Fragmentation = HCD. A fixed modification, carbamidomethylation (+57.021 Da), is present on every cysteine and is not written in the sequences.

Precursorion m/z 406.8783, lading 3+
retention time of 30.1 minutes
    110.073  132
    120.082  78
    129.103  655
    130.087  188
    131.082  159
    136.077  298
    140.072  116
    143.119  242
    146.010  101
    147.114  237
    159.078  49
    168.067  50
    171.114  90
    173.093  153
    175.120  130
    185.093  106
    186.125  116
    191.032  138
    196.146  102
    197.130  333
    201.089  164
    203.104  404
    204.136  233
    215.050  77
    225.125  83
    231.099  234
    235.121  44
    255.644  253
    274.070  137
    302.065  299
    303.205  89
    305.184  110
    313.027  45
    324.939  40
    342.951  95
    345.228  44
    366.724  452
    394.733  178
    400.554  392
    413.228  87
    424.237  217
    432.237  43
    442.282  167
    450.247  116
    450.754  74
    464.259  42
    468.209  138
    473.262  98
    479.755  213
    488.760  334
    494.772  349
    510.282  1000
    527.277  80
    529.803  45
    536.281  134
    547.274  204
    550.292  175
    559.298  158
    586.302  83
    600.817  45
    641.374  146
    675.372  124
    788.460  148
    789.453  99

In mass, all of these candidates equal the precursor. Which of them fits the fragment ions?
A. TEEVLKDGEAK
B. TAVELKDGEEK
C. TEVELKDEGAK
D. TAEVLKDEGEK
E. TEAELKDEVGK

E

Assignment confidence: 99%
Assignments:
mz,ion
147.114,y1
204.136,y2
303.205,y3
547.274,y5
675.372,y6
788.460,y7
394.733,y7 2+
494.772,y9 2+
559.298,y10 2+
231.099,b2
129.103,y1-H2O
130.087,y1-NH3
186.125,y2-H2O
450.247,y8-H2O 2+
550.292,y10-H2O 2+
203.104,a2